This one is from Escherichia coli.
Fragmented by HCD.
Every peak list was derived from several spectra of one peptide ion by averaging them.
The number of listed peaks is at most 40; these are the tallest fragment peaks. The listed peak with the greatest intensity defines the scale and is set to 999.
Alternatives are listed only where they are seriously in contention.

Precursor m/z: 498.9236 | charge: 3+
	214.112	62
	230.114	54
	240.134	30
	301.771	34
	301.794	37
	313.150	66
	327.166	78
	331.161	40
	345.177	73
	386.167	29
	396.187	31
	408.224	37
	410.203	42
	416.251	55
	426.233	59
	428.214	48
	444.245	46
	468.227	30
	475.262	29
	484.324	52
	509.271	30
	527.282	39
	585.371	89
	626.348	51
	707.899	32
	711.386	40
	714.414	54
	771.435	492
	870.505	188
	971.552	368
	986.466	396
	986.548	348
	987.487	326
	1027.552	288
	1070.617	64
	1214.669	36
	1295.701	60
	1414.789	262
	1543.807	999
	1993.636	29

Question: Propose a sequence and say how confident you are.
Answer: LS[+79.9663]GSVTVGETPVIR
Probability correct: 85%
Next best: LSGSVT[+79.9663]VGETPVIR (confidence 10%)

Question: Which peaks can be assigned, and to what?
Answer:
771.435,y7
971.552,y9
870.505,y8
585.371,y5
327.166,b4-H3PO4
345.177,int GSVT
1070.617,y10
426.233,b5-H3PO4
714.414,y6
484.324,y4
626.348,b7-H3PO4
527.282,b6-H3PO4
1214.669,y12
240.134,b3-H3PO4

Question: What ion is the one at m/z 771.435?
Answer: Assignment for m/z 771.435: y7, i.e. the last 7 residues (GETPVIR), charge 1+.

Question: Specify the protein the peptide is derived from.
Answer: PTS system glucose-specific EIIA component (crr, P69783), residues 153 to 166.